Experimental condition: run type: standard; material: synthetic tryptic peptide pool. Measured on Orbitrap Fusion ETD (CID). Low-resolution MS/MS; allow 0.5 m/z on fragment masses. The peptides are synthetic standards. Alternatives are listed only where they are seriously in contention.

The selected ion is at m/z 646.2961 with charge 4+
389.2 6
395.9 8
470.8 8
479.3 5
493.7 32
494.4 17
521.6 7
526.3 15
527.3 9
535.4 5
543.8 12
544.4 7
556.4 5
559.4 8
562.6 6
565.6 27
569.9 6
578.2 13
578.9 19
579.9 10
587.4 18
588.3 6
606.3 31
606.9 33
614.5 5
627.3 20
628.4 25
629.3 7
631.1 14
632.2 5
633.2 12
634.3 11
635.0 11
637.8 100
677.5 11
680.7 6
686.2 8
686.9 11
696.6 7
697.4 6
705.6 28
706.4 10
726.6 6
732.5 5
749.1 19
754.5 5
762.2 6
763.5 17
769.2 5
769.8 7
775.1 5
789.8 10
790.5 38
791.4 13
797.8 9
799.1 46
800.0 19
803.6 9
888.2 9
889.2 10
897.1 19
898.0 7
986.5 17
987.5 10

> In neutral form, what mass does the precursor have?
2581.155 Da, found by subtracting 1.00728 from the m/z and multiplying the difference by 4.

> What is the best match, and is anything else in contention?
C(+57.02)VQHYC(+57.02)HTSPTPGAPVYTHVDR [0.99]

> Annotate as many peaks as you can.
y3 = 389.2, y4 = 526.3, y5 = 627.3, y6 = 790.5, y6(2+) = 395.9, y8 = 986.5, y11(2+) = 606.3, y13(2+) = 705.6, y14(2+) = 749.1, b8(2+) = 543.8, b9(2+) = 587.4, b13(2+) = 763.5, b14(2+) = 799.1, b16(2+) = 897.1, b21(3+) = 803.6, b11-18(2+) = 677.5, y6 M+1 = 791.4, y8 M+1 = 987.5